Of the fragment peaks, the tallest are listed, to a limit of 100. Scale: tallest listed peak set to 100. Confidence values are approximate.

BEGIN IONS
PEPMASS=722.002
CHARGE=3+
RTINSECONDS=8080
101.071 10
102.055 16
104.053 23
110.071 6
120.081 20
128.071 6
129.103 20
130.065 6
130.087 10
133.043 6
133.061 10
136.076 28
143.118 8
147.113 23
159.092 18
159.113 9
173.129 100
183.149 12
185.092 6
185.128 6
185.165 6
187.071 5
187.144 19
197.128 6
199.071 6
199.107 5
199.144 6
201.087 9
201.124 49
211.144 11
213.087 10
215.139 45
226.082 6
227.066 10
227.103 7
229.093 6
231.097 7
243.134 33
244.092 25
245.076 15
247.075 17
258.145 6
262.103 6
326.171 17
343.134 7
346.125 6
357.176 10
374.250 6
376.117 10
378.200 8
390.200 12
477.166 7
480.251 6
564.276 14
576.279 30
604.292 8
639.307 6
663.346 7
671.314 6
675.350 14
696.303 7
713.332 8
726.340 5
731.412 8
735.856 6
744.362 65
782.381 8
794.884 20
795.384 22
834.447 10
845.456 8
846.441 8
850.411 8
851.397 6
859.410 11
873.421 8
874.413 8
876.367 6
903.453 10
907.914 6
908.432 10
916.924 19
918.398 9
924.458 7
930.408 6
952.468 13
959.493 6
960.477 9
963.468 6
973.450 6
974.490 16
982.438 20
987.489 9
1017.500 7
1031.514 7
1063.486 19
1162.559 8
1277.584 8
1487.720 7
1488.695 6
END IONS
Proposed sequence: SLMDETPLDVC[Carbamidomethyl]GDEEVRAK
Confidence in the match: 99%
Calculated monoisotopic mass: 2162.9824 Da; Share of listed intensity explained: 43%; Backbone bonds with an ion: 13 of 18; Protein match: Protein phosphatase 1 regulatory subunit 16A (PPP1R16A, Q96I34); Residues: 295-313; Protein's organism: Homo sapiens; Residues the ladder does not order: S1-L2, P7-L8, E14-V16, R17-A18
What each peak is:
102.055 → imm(E)
104.053 → imm(M)
129.103 → y1-H2O
130.087 → y1-NH3
133.043 → imm(C(cam))
147.113 → y1
173.129 → a2
201.124 → b2
326.171 → int(PLD)
346.125 → int(DET)
374.250 → y3
376.117 → int(MDE)
477.166 → int(MDET)
731.412 → y6
735.856 → y13-NH3++
744.362 → y13++
794.884 → y14++
795.384 → y14++ isotope
846.441 → y7
850.411 → y15-H2O++
859.410 → y15++
903.453 → y8
907.914 → y16-H2O++
916.924 → y16++
973.450 → y17-H2O++
982.438 → y17++
1063.486 → y9
1162.559 → y10
1277.584 → y11
1487.720 → y13

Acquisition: The sample was prepared from Homo sapiens. Recorded for this sample: material: colorectal tissue, microdissected cells (FFPE); clinical group: cancer. The peptides come from proteins digested with trypsin. These are HCD spectra.